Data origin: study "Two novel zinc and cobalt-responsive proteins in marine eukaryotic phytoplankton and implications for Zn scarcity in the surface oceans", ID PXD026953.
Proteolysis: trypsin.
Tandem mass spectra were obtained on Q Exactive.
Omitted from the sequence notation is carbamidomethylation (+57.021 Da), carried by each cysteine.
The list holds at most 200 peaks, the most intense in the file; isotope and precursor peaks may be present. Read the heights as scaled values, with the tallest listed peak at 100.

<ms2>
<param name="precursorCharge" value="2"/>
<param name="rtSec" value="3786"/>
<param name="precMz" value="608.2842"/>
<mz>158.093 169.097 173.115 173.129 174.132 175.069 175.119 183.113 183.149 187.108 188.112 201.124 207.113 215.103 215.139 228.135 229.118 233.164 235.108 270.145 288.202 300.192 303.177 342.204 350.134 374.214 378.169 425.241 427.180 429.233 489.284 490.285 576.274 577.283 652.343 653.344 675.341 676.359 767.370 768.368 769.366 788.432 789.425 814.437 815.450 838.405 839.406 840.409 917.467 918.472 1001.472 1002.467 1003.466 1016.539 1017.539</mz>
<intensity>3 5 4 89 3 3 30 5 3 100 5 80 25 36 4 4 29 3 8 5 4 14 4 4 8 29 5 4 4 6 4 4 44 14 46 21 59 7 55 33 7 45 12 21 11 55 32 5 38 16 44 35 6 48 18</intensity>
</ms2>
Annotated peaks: 175.119 = y1 +R | 288.202 = y2 +L | 489.284 = y4 +SN | 652.343 = y5 +Y | 767.370 = y6 +D | 838.405 = y7 +A | 1001.472 = y8 +Y | 215.103 = b2 +DV | 378.169 = b3 +Y | 158.093 = y1-NH3 | 187.108 = a2 | 350.134 = internal-YAD | 188.112 = a2 13C | 653.344 = y5 13C | 768.368 = y6 13C | 769.366 = y6 13C2 | 839.406 = y7 13C | 840.409 = y7 13C2 | 1002.467 = y8 13C | 1003.466 = y8 13C2
Putative peptide: DVYADYSNLR (near certain, 99%)
Theoretical neutral mass: 1214.5568 Da
Precursor error: -2.4 ppm
Backbone bonds with an ion: 7 of 9
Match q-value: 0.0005
Order not fixed by the main ion series: D1-V2, S7-N8